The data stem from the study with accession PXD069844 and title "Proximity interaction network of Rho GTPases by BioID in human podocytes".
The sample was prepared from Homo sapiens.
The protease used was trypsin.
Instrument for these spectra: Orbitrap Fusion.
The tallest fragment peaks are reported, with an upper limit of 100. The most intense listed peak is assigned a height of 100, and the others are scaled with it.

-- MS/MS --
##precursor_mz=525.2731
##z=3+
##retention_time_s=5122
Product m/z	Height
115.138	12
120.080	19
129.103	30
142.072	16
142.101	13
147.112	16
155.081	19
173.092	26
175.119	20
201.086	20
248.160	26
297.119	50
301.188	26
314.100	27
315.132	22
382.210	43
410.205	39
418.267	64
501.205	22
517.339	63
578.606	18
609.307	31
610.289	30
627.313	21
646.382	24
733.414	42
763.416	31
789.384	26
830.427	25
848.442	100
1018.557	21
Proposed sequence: EANIQAVDSEVGLTK (almost certain, 99%)
Bond coverage: 11 of 14 | From protein: STE20-like serine/threonine-protein kinase (SLK, Q9H2G2) | Measured neutral mass: 1572.797 Da | Order taken from the database: E1-A2, I4-Q5, G12-L13
Marked peaks:
147.112  y1 +K
248.160  y2 +T
418.267  y4 +GL
517.339  y5 +V
646.382  y6 +E
733.414  y7 +S
848.442  y8 +D
1018.557  y10 +AV
201.086  b2 +EA
315.132  b3 +N
627.313  b6 +IQA
129.103  y1-H2O
830.427  y8-H2O
297.119  b3-H2O
410.205  b4-H2O
609.307  b6-H2O
610.289  b6-NH3
173.092  a2